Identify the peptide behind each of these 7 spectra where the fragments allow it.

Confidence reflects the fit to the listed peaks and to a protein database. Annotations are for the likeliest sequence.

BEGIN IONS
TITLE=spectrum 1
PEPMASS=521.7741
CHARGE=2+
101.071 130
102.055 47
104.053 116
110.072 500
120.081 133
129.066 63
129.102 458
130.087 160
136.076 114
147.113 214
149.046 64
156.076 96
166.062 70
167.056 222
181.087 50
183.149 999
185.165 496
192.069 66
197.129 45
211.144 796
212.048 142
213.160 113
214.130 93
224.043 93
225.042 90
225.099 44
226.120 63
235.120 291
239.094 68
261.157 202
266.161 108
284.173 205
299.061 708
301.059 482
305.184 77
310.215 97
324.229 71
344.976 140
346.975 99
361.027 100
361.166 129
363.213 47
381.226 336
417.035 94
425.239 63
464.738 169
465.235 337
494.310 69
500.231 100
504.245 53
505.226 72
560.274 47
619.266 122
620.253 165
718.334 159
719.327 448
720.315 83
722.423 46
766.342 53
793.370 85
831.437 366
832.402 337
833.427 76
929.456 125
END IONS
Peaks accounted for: 129.102 -> y1-18; 130.087 -> y1-17; 147.113 -> y1; 183.149 -> a2; 211.144 -> b2; 261.157 -> y2; 310.215 -> int PLV; 324.229 -> b3; 425.239 -> int PLVD; 465.235 -> y8(2+); 505.226 -> y4; 620.253 -> y5; 719.327 -> y6; 832.402 -> y7; 929.456 -> y8
Putative peptide: LPLVDDQ[Deamidated]NK - 90%; else LPLVDDQN[Deamidated]K - 5%
Localization is not certain.

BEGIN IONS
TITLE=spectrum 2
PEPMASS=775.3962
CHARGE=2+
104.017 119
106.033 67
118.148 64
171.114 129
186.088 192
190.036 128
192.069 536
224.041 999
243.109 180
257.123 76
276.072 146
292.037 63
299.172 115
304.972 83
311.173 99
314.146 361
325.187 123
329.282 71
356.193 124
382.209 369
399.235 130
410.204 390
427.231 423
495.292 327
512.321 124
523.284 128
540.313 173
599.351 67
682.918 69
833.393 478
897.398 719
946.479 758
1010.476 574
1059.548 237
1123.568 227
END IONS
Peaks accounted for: 171.114 -> b2; 243.109 -> int GAN; 257.123 -> int ANA; 299.172 -> int NAI; 314.146 -> int GANA; 356.193 -> b4; 399.235 -> a5; 410.204 -> b5-17; 427.231 -> b5; 512.321 -> a6; 523.284 -> b6-17; 540.313 -> b6; 897.398 -> y8; 1010.476 -> y9; 1059.548 -> b11; 1123.568 -> y10
Putative peptide: LGANAILGVSM[+31.9898]AC[+71.0371]AR - 35%; else something else - 65%

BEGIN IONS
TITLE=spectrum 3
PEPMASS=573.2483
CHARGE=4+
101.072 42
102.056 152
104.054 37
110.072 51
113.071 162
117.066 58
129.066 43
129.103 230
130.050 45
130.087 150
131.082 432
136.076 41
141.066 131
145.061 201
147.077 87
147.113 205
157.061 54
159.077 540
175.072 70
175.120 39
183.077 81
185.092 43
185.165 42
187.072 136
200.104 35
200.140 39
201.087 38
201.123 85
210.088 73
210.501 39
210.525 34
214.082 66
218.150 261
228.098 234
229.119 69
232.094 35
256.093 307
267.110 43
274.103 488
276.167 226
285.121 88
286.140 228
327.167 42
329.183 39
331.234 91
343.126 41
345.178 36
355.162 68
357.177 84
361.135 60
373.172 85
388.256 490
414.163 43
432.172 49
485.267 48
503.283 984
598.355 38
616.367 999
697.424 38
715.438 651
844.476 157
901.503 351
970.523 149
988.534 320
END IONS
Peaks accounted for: no assignments
Putative peptide: unidentified

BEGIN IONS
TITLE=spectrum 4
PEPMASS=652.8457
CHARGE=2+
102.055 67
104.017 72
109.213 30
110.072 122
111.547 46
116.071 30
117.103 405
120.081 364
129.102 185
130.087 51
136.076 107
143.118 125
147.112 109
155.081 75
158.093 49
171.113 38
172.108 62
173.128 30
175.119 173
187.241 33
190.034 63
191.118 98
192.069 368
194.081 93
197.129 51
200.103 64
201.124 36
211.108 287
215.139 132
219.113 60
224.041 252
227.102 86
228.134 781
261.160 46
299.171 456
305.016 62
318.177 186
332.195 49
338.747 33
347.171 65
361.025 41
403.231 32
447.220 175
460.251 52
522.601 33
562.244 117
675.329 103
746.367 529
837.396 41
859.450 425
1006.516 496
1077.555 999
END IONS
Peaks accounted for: 102.055 -> imm. E; 120.081 -> imm. F; 158.093 -> y1-17; 172.108 -> int QA-28; 175.119 -> y1; 191.118 -> int AF-28; 200.103 -> int QA; 211.108 -> b2-17; 219.113 -> int AF; 228.134 -> b2; 261.160 -> int FL; 299.171 -> b3; 318.177 -> y2; 332.195 -> int AFL; 347.171 -> int QAF; 403.231 -> int AFLA; 447.220 -> y3; 562.244 -> y4; 675.329 -> y5; 746.367 -> y6; 859.450 -> y7; 1006.516 -> y8; 1077.555 -> y9
Putative peptide: VQAFLALDEE[Methyl]R - 85%; else something else - 15%

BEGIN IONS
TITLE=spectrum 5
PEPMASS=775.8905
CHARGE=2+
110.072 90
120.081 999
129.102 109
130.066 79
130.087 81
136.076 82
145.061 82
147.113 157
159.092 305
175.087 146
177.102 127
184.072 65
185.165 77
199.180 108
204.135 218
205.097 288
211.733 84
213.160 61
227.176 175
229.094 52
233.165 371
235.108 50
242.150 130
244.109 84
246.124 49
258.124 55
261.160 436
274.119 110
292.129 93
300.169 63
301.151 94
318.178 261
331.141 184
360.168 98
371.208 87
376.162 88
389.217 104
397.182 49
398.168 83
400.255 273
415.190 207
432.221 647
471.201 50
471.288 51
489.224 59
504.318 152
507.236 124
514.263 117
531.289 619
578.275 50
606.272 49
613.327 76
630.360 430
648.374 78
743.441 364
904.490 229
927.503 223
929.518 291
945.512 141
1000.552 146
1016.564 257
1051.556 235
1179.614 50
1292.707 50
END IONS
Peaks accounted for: 120.081 -> imm. F; 129.102 -> y1-18; 130.087 -> y1-17; 145.061 -> int GS; 147.113 -> y1; 159.092 -> imm. W; 177.102 -> a2; 185.165 -> int LV-28; 204.135 -> y2; 205.097 -> b2; 213.160 -> int LV; 229.094 -> int NN; 244.109 -> int GW; 258.124 -> int WA; 274.119 -> b3-18; 292.129 -> b3; 300.169 -> y3-18; 301.151 -> y3-17; 318.178 -> y3; 331.141 -> b4-18; 415.190 -> y4-17; 432.221 -> y4; 514.263 -> y5-17; 531.289 -> y5; 578.275 -> a6; 606.272 -> b6; 613.327 -> y6-17; 630.360 -> y6; 743.441 -> y7; 945.512 -> y8; 1016.564 -> y9
Putative peptide: FGSGWAW[Oxidation]LVVNNGK - 65%; else FGSGW[Oxidation]AWLVVNNGK - 10%; else something else - 25%
Localization is not certain.

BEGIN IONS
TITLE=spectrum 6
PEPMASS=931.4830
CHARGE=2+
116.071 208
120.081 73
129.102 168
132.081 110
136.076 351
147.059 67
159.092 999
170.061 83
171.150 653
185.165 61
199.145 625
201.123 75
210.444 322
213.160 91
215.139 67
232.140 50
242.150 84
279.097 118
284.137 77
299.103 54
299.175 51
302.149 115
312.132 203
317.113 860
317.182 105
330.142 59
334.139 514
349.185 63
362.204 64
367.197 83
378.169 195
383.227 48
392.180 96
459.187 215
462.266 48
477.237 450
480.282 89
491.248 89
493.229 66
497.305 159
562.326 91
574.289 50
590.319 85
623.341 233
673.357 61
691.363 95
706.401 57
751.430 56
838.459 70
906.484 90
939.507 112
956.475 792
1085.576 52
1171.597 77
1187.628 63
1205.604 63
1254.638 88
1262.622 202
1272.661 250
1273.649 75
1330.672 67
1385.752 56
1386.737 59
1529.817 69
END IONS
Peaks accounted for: 136.076 -> imm. Y; 159.092 -> imm. W; 171.150 -> a2; 199.145 -> b2; 215.139 -> int IT; 279.097 -> int YD; 302.149 -> int E[Methyl]W-28; 312.132 -> int E[Methyl]W-18; 317.182 -> int TSK; 330.142 -> int E[Methyl]W; 334.139 -> y2; 362.204 -> b3; 367.197 -> int PPAT; 383.227 -> int PATI; 392.180 -> int YDI; 459.187 -> y3-18; 477.237 -> b4; 480.282 -> int PPATI; 491.248 -> int VYDI; 493.229 -> int YDIT; 562.326 -> a5; 590.319 -> b5; 623.341 -> int PPATIE[Methyl]; 673.357 -> b6-18; 691.363 -> b6; 906.484 -> b8; 956.475 -> y8; 1171.597 -> y10; 1254.638 -> y11-18; 1272.661 -> b12; 1385.752 -> b13
Putative peptide: VVYDITSKPPATIE[Methyl]WE - 90%

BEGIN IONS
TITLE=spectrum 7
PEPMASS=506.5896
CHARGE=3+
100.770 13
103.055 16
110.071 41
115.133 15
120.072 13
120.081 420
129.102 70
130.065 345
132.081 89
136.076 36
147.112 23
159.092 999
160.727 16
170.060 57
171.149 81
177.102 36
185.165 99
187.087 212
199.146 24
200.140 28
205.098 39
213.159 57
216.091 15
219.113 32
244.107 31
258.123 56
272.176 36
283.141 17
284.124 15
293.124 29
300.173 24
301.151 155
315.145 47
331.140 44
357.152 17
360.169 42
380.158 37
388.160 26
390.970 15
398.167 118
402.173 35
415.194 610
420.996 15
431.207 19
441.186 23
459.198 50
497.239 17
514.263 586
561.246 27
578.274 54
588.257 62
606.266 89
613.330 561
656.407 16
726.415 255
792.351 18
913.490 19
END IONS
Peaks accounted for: 120.081 -> imm. F; 129.102 -> y1-18; 147.112 -> y1; 159.092 -> imm. W; 171.149 -> int VV-28; 177.102 -> a2; 185.165 -> int LV-28; 187.087 -> b2-18; 199.146 -> int VV; 205.098 -> b2; 213.159 -> int LV; 244.107 -> int GW; 258.123 -> int WA; 272.176 -> int WL-28; 283.141 -> y3-18; 284.124 -> y3-17; 300.173 -> int WL; 301.151 -> y3; 315.145 -> int GWA; 331.140 -> b4-18; 388.160 -> int GSGW; 398.167 -> y4-17; 415.194 -> y4; 497.239 -> y5-17; 514.263 -> y5; 578.274 -> a6; 588.257 -> b6-18; 606.266 -> b6; 613.330 -> y6; 726.415 -> y7; 792.351 -> b7
Putative peptide: FGSGWAWLVVNN[Ammonia-loss]GK - 70%; else something else - 30%

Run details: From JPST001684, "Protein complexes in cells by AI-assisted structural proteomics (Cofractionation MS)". Sampled organism(s): Bacillus subtilis subsp. subtilis str. 168. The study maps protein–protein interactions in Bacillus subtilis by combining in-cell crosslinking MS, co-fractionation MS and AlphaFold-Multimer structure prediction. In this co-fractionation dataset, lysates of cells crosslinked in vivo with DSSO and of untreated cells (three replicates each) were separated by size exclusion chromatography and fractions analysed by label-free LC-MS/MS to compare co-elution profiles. Digestion of the proteins employed trypsin. The instrument in this experiment was Q Exactive.